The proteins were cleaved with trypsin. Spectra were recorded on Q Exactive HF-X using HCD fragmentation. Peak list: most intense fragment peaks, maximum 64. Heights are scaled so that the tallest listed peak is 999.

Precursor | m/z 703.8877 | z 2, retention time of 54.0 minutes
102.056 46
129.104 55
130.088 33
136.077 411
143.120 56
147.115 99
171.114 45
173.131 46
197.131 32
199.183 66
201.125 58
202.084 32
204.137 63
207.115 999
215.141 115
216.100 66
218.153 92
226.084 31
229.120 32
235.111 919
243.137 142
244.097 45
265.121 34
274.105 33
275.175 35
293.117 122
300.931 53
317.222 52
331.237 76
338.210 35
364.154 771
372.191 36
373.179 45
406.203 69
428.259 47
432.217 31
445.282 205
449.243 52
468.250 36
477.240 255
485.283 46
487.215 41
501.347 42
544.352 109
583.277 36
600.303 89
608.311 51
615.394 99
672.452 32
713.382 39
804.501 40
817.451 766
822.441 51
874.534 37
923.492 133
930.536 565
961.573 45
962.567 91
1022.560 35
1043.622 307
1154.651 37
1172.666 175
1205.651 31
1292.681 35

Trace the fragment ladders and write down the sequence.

For precursor m/z 703.8877 and charge 2+: neutral mass 1405.761 Da.

We read the y series from the C-terminus, starting from water plus a proton (19.018):
y1 147.115: +128.097 = K
y2 218.153: +71.038 = A
y3 331.237: +113.084 = L/I
y4 445.282: +114.045 = N
y5 544.352: +99.070 = V
y6 615.394: +71.042 = A
y8 817.451: +202.057 = perhaps D + S (order unknown)
y9 930.536: +113.085 = L/I
y10 1043.622: +113.086 = L/I
y11 1172.666: +129.044 = E
The gap from the last y ion to the whole peptide (MH+) is 234.10, which corresponds to perhaps A + Y, or F + S, or H + P (order unknown)

The b ions, taken from the N-terminus, build up from a proton (1.007):
b2 235.111: +234.104 = perhaps A + Y, or F + S, or H + P (order unknown)
b3 364.154: +129.043 = E
b4 477.240: +113.086 = L/I

Combined: [gap 234.104]ELL[gap 202.057]AVNLAK. These steps give only the mass of each gap. L is written for L/I.

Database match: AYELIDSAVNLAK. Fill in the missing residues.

234.104 Da is AY, whose residues add up to 234.100.
202.057 Da is DS, whose residues add up to 202.059.
Its calculated mass is 1405.745 Da, and the precursor gives 1405.761.

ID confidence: near certain
Ion assignments:
immonium E: 102.056
y1-H2O: 129.104
y1-NH3: 130.088
immonium Y: 136.077
internal-AV-CO: 143.120
y1: 147.115
internal-AV: 171.114
y2-NH3: 201.125
a2: 207.115
internal-EL-CO: 215.141
y2: 218.153
internal-ID: 229.120
b2: 235.111
internal-EL: 243.137
internal-YE-CO: 265.121
internal-DSA: 274.105
internal-YE: 293.117
y3: 331.237
b3: 364.154
internal-SAVN: 372.191
internal-DSAV: 373.179
internal-YEL: 406.203
y4-NH3: 428.259
y4: 445.282
a4: 449.243
b4: 477.240
y5: 544.352
y6: 615.394
y8: 817.451
y9: 930.536
y10: 1043.622
y11-H2O: 1154.651
y11: 1172.666